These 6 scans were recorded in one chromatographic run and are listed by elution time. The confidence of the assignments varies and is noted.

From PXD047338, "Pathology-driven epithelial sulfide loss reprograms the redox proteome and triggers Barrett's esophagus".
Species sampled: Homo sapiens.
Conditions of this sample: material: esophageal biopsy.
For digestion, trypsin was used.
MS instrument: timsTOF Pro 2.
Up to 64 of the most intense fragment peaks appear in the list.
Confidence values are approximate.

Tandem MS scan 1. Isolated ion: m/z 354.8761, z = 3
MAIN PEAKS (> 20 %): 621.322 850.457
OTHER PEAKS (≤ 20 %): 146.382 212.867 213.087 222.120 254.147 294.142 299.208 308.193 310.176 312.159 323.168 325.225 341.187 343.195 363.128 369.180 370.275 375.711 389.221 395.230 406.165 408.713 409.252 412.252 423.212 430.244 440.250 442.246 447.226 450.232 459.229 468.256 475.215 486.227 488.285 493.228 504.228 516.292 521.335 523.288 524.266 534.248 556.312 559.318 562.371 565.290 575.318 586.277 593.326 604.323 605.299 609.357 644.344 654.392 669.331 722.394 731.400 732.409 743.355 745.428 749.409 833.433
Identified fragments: PD internal at 213.087; y2 at 310.176; y3 at 409.252; KPDV internal at 440.250; PDVY internal at 475.215; b5-H2O at 521.335; y4 at 524.266; y5 at 621.322; b6 at 654.392; y6-H2O at 731.400; y6 at 749.409; y7-NH3 at 833.433; y7 at 850.457
Ranking: {"VITKPDVYK": 0.99}
Modifications: none
Precursor error: -5.3 ppm
Measured neutral mass: 1061.606 Da
Peptide ends: one end was not made by the enzyme

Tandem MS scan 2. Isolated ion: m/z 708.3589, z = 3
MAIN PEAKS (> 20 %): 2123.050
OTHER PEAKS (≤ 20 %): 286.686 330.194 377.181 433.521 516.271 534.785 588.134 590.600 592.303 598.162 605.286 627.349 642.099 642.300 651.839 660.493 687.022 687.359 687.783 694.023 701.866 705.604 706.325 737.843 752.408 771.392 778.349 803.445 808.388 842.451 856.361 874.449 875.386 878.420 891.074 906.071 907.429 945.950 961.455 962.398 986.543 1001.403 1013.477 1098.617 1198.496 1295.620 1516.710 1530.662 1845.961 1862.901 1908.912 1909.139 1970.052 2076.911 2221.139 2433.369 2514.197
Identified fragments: y3 at 377.181; y5 at 605.286; precursor-CH4SO(3+) at 687.022; precursor-CH4SO(3+)+i at 687.359; y6 at 706.325; y8 at 878.420; y16-H2O(2+) at 945.950; y9-CH4SO at 961.455; b9 at 1098.617; y16 at 1908.912; precursor at 2123.050
Ranking: {"TIEELRDKIM[Oxidation]ATTIDN[Deamidated]SR": 0.65}
Measured neutral mass: 2122.055 Da

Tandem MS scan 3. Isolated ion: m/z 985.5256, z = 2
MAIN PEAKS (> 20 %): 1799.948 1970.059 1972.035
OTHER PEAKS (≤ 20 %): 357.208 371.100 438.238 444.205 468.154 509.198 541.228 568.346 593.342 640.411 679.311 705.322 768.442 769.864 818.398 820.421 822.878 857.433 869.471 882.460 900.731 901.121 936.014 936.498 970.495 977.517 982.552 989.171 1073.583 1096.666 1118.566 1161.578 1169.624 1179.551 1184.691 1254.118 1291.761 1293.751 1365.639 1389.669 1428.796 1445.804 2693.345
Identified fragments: P[Oxidation]EEH internal at 509.198; y5 at 568.346; b6 at 679.311; P[Oxidation]EEHPV internal at 705.322; y8 at 869.471; y17(2+) at 936.014; b9-H2O at 970.495; y9 at 982.552; y12 at 1291.761; y13 at 1428.796; y16 at 1799.948; precursor at 1970.059
Ranking: {"VAP[Oxidation]EEHPVLLTEAPLNPK": 0.30, "VAPEEH[Oxidation]PVLLTEAPLNPK": 0.05}
The site of the modification is ambiguous.
Measured neutral mass: 1969.037 Da

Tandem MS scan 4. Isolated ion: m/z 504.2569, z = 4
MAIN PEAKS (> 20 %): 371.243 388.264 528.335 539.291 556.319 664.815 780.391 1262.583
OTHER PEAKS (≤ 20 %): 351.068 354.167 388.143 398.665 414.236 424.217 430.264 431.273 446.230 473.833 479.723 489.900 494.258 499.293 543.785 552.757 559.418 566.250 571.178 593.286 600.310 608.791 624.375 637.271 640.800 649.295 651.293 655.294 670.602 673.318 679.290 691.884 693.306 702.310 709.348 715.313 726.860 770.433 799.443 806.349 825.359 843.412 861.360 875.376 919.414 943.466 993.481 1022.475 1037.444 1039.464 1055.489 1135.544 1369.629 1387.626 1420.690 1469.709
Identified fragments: b3 at 371.243; y4-CH4SO at 430.264; y4 at 494.258; b4 at 499.293; b5-NH3 at 539.291; b5 at 556.319; y10(2+) at 608.791; y11-NH3(2+) at 664.815; y11(2+) at 673.318; y6 at 709.348
Ranking: {"RTLQGLEIELQSQLSM[Oxidation]K + an aluminium ion in place of three protons (+23.958 Da) (site open)": 0.20, "RTIQGLEIELQSQLSM[Oxidation]K and an aluminium ion in place of three protons (+23.958 Da), position not fixed by the fragments": 0.20}
The sequence fits with Ile and with Leu.
Measured neutral mass: 2012.998 Da

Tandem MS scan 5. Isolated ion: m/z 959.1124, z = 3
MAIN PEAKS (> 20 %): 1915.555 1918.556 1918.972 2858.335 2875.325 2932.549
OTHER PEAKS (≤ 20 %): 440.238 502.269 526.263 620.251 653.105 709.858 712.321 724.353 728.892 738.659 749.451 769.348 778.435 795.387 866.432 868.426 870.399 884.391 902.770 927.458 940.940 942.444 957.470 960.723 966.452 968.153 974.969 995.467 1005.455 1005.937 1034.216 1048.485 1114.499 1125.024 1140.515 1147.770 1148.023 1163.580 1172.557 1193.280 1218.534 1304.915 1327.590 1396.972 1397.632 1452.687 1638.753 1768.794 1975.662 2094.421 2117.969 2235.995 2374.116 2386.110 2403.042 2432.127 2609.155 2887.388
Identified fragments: y4 at 526.263; b13(2+) at 712.321; y8 at 866.432; b16(2+) at 884.391; b17(2+) at 940.940; y9 at 995.467; b18(2+) at 1005.455; b21(2+) at 1125.024; y13 at 1452.687; precursor at 2875.325
Ranking: {"LGPGGLDDRY[Phospho]SLVSEQLEPAATSTYR": 0.40, "LGPGGLDDRYS[Phospho]LVSEQLEPAATSTYR": 0.15}
The site of the modification is ambiguous.
Measured neutral mass: 2874.315 Da

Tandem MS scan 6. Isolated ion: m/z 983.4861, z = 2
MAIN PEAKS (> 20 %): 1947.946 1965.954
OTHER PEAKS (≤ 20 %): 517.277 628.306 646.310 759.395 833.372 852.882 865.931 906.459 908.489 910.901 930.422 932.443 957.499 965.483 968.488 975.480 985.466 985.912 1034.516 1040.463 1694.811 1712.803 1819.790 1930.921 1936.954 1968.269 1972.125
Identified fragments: y4 at 517.277; y5-H2O at 628.306; y5 at 646.310; y6 at 759.395; b7 at 833.372; y14-NH3(2+) at 865.931; y7 at 906.459; b8 at 932.443; y8 at 1034.516; precursor at 1965.954
Ranking: {"FASFIDKVQFLEQQNK and an aluminium ion in place of three protons (+23.958 Da), position not fixed by the fragments": 0.40}
Measured neutral mass: 1964.958 Da